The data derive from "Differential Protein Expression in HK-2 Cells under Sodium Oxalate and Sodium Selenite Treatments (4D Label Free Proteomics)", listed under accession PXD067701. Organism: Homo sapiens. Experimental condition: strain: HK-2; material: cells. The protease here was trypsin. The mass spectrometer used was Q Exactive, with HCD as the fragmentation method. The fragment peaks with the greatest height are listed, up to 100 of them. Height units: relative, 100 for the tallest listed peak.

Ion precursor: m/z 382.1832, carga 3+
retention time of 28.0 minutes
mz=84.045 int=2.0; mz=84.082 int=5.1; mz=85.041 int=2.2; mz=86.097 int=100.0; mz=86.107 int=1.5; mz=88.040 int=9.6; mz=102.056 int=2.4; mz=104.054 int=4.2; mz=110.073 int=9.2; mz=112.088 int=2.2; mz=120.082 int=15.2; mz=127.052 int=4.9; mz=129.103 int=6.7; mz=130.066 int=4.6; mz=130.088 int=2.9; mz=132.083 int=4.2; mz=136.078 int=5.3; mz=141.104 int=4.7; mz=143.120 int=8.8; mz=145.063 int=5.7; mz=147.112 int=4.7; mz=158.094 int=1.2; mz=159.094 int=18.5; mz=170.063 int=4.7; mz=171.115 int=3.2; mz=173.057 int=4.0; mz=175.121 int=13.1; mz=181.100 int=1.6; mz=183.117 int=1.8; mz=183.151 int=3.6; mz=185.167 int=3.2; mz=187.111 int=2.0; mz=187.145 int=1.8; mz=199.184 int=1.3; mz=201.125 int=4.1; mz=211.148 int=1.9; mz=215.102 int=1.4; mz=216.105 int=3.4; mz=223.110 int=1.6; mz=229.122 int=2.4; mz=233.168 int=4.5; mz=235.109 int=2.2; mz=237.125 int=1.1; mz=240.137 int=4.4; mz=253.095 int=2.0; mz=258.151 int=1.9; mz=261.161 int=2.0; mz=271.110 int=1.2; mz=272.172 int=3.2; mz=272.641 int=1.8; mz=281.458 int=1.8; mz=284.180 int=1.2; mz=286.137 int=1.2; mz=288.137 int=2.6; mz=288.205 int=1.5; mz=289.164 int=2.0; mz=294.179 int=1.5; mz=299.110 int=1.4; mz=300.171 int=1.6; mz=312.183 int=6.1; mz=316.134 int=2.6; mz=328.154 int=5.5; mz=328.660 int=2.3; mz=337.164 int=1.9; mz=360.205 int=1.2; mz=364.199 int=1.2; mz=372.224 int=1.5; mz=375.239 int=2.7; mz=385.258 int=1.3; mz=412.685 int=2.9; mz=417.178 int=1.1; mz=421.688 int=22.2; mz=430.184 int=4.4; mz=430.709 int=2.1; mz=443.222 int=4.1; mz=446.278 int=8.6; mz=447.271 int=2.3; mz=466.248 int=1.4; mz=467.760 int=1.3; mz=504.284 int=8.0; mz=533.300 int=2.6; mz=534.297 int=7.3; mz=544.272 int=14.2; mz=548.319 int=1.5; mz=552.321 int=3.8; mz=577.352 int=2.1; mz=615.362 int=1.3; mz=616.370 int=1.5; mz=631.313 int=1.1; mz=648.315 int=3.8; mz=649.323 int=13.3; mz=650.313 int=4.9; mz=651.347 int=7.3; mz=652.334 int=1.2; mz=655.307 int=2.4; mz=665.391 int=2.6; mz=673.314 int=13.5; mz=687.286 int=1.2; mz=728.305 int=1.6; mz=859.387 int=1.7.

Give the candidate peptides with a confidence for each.
DGLWETMHR
How sure: 99%

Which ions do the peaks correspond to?
84.045: immonium E-H2O, 86.097: immonium L/I, 88.040: a(1), 102.056: immonium E, 104.054: immonium M, 110.073: immonium H, 112.088: immonium R-NH3, 143.120: GL-CO internal, 145.063: a(2), 158.094: y(1)-NH3, 159.094: immonium W, 171.115: GL internal, 173.057: b(2), 175.121: y(1), 258.151: a(3), 272.641: y(4)^2, 286.137: b(3), 288.137: WE-CO internal, 300.171: LW internal, 312.183: y(2), 316.134: WE internal, 328.154: y(5)-H2O^2, 337.164: y(5)^2, 417.178: WET internal, 421.688: y(6)-NH3^2, 443.222: y(3), 544.272: y(4), 655.307: y(5)-H2O, 673.314: y(5), 859.387: y(6)

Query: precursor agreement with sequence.
Error +12.8 ppm vs. calculated m/z 382.1783.

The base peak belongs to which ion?
The signal at m/z 86.097 is annotated immonium L/I: the immonium ion of leucine or isoleucine.

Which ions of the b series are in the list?
b2 and b3.